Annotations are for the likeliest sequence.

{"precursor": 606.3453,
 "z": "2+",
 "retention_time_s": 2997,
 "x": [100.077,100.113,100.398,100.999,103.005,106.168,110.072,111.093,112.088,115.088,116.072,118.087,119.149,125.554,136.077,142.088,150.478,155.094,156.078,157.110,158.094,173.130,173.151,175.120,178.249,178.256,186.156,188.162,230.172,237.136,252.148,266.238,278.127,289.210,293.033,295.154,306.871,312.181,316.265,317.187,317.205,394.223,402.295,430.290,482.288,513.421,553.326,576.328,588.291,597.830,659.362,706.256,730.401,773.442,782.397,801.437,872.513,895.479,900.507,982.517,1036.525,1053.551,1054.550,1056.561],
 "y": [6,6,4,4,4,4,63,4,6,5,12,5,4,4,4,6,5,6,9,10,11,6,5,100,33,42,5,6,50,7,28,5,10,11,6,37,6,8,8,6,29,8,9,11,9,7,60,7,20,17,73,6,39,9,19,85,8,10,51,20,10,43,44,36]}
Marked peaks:
y1	175.12
b7	801.44
b5	659.36
Imm-H	110.07
y5	553.33
b8	900.51
cleaved tag	230.17
b6	730.40
y2-NH3	295.15
b1	317.21
y8	782.40
precursor-NH3²⁺	597.83
y1-NH3	158.09
a1	289.21
b2	430.29
y9	895.48
y1-H2O	157.11
y4	482.29
a2	402.30
a7	773.44
y2	312.18
a8	872.51
y3-NH3	394.22
internal VH	237.14
Imm-R-NH3	112.09
Rank 1: [TMT6plex]-SLGGDAAVHR
Probability: 0.99
Next best: -
Modifications: a TMT 6/10/11-plex tag on the N-terminus
Molecular formula: C48[13C]4H87N16[15N]O16
Matched intensity: 62%
Bonds covered: 7 of 9
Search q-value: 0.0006
Protein: Dihydropteroate synthase (Dhaf_0151, B8FZD6)
Protein positions: 62-71
Species: Desulfitobacterium hafniense
Neutral mass: 1210.676 Da
Cleavage: one end was not made by the enzyme

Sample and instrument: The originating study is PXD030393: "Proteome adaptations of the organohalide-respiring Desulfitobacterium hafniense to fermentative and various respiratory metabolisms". This sample is of Desulfitobacterium hafniense DCB-2 origin. Sample details: strain: DCB-2; material: cells; extract: OFF-Gel peptide fraction; fraction: 10. Proteolysis was carried out with trypsin. The measurements used Orbitrap Fusion Lumos as the mass spectrometer and HCD for fragmentation.